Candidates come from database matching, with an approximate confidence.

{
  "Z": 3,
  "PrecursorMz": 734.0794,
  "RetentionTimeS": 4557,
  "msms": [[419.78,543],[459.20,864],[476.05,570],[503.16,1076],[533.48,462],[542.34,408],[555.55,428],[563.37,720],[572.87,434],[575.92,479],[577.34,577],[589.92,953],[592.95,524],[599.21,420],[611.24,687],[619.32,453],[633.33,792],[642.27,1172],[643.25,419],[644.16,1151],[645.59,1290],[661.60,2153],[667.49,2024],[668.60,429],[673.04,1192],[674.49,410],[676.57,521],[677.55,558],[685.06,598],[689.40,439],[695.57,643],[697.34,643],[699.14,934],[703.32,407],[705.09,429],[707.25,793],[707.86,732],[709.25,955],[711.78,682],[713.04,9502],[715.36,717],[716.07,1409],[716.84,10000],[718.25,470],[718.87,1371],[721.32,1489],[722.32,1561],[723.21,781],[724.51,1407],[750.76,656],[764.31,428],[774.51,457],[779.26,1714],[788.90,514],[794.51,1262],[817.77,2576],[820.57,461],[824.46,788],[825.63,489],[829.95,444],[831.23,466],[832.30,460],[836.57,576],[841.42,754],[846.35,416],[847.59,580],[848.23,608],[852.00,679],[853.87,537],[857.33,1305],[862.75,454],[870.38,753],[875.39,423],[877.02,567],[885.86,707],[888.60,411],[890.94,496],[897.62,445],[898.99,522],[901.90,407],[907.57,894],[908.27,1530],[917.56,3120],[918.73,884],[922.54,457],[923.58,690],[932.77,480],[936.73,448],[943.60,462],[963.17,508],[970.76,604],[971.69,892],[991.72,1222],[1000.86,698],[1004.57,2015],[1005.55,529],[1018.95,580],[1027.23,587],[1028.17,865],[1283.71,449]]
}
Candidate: SLPVKDLAVDSASPVYQAVIK (prob. 0.99)
Formula: C100H166N24O31 | Share of listed intensity explained: 19% | Bonds covered: 8 of 20 | Source protein: LIM domain-binding protein 3 (Ldb3, Q9JKS4) | Protein's organism: Mus musculus | Precursor neutral mass: 2199.216 Da | Order taken from the database: S1-L2, P3-L7, D10-A12, Y16-K21
Matched peaks: y6+ at 721.32; y7+ +V at 820.57; y8+ +P at 917.56; y8++ at 459.20; y9+ +S at 1004.57; y14++ at 724.51; y19+++ at 667.49; b8+ at 824.46; b9+ +V at 923.58; b13+ at 1283.71; b13++ at 642.27; y19-H2O++ at 991.72; b12-H2O++ at 589.92; b8+ M+1 at 825.63; y8+ M+1 at 918.73; y9+ M+1 at 1005.55

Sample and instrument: Sample: Mus musculus. The digest was prepared with trypsin. Measured on LTQ Orbitrap Elite (CID). Low-resolution MS/MS; allow 0.5 m/z on fragment masses.